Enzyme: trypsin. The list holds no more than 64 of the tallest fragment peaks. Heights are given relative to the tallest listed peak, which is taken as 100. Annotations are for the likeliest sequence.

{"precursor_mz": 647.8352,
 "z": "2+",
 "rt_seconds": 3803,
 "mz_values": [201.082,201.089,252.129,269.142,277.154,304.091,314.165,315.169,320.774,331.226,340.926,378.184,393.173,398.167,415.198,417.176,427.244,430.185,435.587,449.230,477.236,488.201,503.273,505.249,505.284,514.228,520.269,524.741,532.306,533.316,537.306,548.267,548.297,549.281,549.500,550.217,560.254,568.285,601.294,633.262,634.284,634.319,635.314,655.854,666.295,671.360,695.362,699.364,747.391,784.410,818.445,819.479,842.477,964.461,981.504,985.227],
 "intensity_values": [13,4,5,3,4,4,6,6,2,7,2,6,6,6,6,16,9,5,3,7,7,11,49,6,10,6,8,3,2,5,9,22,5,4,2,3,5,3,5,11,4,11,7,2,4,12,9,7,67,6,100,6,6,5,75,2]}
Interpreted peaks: 201.09 b2, 277.15 internal IY, 314.17 b3, 417.18 internal IMGD, 477.24 b4, 503.27 y5, 548.27 b5, 634.32 y6, 818.45 y8, 964.46 b9, 981.50 y9
Top hit: AEIYAIMGDLAK
Confidence: near certain
Close rivals: none close
Mods: none | Chemical formula: C58H95N13O18S | Error: -6.2 ppm | Observed mass: 1293.656 Da